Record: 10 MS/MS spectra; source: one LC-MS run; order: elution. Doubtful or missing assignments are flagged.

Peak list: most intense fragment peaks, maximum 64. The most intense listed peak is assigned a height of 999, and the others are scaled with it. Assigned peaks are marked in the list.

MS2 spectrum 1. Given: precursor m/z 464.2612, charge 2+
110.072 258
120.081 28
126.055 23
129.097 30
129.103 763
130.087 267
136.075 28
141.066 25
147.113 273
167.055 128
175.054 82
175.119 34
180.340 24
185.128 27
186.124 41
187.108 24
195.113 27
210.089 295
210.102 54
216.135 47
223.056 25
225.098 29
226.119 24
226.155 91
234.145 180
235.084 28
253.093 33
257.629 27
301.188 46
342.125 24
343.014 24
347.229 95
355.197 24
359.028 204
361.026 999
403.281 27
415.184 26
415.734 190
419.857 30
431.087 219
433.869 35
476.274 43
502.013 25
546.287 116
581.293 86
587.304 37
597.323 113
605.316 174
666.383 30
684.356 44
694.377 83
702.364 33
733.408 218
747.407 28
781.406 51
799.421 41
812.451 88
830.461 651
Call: unknown
Observed mass: 926.508 Da

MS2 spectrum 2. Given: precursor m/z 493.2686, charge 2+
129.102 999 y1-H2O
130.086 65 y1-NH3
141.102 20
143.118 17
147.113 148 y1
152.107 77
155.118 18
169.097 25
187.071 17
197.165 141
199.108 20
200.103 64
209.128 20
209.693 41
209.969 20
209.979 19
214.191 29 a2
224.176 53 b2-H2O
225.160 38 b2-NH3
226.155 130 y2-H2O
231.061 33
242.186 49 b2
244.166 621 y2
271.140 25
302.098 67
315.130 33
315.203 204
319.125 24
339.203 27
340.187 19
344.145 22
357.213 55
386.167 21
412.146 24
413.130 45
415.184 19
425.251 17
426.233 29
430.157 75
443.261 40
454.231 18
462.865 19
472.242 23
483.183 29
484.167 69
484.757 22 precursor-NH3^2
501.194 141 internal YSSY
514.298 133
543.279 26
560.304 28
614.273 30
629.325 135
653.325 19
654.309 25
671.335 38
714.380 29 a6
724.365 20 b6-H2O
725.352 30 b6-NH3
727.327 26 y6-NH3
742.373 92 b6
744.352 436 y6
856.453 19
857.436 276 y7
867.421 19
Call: KIYSSYPK
Reliability: highly likely
Close rivals: none close
Modifications: none | Calculated monoisotopic mass: 984.5280 Da | Precursor error: -5.5 ppm | Backbone bonds with an ion: 4 of 7 | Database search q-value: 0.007 | Observed mass: 984.523 Da
Looks chimeric with: KLNDAQAPK (2+), giving y3 (315.20), y4 (443.26), y5 (514.30), y6 (629.33), y8 (856.45)

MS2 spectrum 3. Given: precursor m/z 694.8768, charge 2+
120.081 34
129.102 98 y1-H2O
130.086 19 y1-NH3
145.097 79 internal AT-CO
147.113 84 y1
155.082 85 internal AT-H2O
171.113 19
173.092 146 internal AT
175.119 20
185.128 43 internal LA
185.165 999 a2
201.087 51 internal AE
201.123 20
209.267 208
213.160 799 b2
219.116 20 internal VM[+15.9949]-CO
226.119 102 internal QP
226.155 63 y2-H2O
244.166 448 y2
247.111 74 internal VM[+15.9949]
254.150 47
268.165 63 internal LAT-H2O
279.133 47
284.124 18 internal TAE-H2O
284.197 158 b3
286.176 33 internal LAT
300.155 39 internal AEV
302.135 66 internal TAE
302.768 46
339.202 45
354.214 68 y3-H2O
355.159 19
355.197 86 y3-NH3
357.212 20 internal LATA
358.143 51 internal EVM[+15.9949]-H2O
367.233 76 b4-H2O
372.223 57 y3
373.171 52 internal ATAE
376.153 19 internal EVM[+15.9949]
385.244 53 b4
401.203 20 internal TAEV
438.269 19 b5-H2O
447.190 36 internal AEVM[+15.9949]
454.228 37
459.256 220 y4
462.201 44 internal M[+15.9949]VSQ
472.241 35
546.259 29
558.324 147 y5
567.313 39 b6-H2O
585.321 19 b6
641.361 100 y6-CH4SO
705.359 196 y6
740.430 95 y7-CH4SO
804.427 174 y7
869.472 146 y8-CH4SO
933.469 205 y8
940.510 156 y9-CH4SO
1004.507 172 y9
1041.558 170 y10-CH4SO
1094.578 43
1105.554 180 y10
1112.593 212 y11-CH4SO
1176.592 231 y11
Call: VLATAEVM[+15.9949]VSQPK
Reliability: almost certain
Close rivals: none close
Modifications: oxidation on M8 | Calculated monoisotopic mass: 1387.7381 Da | Precursor error: +0.7 ppm | Backbone bonds with an ion: 11 of 12 | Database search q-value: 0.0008 | Observed mass: 1387.739 Da

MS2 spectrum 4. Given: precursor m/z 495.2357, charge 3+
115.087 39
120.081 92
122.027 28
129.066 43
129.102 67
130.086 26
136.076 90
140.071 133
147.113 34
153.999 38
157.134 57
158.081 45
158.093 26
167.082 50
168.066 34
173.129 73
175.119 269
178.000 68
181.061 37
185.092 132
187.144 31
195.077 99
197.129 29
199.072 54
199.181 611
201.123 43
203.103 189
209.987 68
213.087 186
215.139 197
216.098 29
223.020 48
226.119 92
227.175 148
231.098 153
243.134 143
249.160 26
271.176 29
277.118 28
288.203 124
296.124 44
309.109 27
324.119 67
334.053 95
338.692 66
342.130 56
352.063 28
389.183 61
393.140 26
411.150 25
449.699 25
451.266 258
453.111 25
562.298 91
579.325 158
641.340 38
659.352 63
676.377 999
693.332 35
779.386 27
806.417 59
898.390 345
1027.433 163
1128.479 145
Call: no peptide assigned
Observed mass: 1482.685 Da

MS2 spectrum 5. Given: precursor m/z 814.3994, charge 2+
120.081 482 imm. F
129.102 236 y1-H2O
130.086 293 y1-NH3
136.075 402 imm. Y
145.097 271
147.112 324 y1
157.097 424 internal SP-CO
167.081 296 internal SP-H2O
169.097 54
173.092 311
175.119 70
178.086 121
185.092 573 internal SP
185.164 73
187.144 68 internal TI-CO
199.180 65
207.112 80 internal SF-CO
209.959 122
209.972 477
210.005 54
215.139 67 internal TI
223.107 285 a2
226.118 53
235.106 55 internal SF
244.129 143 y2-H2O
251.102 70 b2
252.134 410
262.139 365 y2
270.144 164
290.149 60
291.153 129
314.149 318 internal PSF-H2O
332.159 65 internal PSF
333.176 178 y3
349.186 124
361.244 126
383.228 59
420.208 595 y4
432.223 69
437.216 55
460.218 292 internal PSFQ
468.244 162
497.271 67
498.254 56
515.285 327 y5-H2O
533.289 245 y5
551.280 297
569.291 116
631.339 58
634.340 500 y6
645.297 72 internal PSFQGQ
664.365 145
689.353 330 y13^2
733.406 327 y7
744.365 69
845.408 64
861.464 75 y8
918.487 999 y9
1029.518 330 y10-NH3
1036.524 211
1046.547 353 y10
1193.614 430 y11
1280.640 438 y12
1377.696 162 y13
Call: YSPSFQGQVTISADK
Reliability: almost certain
Close rivals: none close
Modifications: none | Calculated monoisotopic mass: 1626.7890 Da | Precursor error: -2.9 ppm | Backbone bonds with an ion: 13 of 14 | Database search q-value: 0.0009 | Observed mass: 1626.784 Da

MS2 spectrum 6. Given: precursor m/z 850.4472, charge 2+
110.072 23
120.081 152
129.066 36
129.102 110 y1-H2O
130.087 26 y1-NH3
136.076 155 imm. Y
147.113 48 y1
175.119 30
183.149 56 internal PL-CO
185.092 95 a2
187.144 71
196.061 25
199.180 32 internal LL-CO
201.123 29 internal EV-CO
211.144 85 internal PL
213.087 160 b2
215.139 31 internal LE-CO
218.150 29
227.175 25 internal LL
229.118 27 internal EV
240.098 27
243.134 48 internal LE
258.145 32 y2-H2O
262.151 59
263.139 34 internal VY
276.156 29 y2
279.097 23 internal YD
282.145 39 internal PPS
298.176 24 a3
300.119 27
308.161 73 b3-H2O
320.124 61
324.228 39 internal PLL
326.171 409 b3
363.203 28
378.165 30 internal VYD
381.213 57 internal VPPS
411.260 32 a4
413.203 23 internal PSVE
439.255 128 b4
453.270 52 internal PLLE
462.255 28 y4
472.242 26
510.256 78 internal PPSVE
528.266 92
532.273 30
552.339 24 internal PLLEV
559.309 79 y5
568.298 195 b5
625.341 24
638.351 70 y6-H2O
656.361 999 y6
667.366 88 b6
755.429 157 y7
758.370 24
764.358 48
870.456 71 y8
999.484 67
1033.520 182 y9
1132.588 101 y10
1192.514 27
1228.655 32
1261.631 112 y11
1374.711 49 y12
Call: DPLLEVYDVPPSVEK
Reliability: highly likely
Close rivals: none close
Modifications: none | Calculated monoisotopic mass: 1698.8716 Da | Precursor error: +4.8 ppm | Backbone bonds with an ion: 12 of 14 | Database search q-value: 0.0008 | Observed mass: 1698.880 Da

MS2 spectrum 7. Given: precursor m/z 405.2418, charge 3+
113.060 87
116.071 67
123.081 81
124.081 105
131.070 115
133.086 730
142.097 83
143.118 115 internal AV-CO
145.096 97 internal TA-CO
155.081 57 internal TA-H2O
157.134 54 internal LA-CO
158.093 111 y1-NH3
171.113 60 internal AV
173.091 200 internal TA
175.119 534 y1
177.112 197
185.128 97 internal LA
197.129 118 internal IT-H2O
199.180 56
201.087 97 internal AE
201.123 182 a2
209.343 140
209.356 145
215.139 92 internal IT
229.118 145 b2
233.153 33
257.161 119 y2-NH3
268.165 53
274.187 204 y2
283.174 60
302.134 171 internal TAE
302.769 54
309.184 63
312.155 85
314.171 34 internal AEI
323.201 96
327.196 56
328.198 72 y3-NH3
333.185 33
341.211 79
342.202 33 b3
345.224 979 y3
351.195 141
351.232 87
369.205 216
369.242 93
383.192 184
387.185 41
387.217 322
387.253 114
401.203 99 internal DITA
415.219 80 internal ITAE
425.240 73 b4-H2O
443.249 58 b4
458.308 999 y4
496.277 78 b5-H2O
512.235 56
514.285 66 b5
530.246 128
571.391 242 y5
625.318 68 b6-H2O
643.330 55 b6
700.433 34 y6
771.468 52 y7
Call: LDITAEILAVR
Reliability: almost certain
Close rivals: none close
Modifications: none | Calculated monoisotopic mass: 1212.7078 Da | Precursor error: -3.5 ppm | Backbone bonds with an ion: 9 of 10 | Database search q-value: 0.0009 | Observed mass: 1212.704 Da

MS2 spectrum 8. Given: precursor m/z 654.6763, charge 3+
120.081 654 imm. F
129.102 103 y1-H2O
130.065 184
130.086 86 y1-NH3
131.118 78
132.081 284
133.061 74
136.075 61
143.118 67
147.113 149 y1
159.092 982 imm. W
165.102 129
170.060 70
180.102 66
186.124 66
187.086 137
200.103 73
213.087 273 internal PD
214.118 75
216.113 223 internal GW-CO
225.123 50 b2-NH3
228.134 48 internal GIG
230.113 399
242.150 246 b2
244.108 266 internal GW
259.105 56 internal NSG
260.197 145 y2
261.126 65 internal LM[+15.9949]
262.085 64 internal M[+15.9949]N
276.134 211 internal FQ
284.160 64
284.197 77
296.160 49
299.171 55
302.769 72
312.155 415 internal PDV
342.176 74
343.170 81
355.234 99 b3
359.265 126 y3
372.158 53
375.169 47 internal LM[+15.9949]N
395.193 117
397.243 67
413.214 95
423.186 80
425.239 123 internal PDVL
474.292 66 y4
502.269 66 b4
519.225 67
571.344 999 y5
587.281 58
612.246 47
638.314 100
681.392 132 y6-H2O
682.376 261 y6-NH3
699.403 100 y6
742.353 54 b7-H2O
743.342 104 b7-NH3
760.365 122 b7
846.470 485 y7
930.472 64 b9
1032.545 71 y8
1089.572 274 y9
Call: IQLM[+15.9949]NSGIGWFQPDVLK
Reliability: almost certain
Close rivals: none close
Modifications: oxidation on M4 | Calculated monoisotopic mass: 1961.0081 Da | Precursor error: -0.5 ppm | Backbone bonds with an ion: 13 of 16 | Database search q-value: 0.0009 | Observed mass: 1961.007 Da

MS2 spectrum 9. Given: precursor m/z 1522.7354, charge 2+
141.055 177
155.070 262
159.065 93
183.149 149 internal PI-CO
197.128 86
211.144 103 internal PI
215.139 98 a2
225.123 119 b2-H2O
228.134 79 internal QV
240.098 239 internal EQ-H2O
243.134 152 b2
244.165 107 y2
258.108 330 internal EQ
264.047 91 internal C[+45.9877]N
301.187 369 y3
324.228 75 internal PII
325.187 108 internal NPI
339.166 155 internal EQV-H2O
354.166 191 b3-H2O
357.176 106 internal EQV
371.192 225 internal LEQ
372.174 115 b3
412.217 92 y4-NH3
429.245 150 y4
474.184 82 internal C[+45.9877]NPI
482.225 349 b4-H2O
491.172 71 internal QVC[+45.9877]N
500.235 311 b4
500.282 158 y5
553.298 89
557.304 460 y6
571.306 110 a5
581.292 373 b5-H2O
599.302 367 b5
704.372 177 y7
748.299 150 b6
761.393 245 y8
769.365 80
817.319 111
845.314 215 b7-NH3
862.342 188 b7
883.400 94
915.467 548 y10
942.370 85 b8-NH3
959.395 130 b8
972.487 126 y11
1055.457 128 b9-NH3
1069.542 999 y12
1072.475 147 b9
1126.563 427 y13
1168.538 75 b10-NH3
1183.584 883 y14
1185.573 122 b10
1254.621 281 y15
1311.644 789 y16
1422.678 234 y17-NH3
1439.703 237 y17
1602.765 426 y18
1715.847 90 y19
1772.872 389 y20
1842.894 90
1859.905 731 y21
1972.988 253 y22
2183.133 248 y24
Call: ELEQVC[+45.9877]NPIISGLYQGAGGPGPGGFGAQGPK
Reliability: almost certain
Close rivals: none close
Modifications: methylthio (MMTS) blocking on C6 | Calculated monoisotopic mass: 3043.4532 Da | Precursor error: +1.0 ppm | Backbone bonds with an ion: 27 of 30 | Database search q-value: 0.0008 | Observed mass: 3043.456 Da

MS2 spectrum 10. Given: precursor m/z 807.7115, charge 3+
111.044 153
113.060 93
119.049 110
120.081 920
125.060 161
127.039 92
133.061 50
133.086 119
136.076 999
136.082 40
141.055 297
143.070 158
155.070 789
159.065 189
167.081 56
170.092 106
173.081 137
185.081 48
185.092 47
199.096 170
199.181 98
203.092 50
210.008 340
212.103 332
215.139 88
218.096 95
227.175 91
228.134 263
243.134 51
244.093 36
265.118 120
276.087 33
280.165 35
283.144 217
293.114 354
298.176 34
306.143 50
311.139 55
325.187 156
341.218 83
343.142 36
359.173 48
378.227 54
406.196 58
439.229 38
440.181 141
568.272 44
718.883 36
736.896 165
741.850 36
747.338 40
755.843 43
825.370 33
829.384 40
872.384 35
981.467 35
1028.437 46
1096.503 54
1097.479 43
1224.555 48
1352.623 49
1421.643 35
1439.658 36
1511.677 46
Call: unknown
Observed mass: 2420.113 Da

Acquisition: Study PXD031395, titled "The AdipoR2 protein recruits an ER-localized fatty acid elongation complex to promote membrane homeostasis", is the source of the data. The study's record names Caenorhabditis elegans and Homo sapiens. Anti-HA immunoprecipitation, glycine elution; FASP (worms) or S-Trap (HEK293) trypsin digestion, C18 desalting; nanoLC C18 reversed-phase, data-dependent acquisition on Q Exactive HF (HCD) or Orbitrap Fusion (CID, ion trap); Proteome Discoverer/Mascot search. Sample details: strain: HEK293; material: cells; extract: anti-HA immunoprecipitate; method: Q Exactive HF, HCD. Digestion protease: trypsin. How were the ions fragmented? By HCD.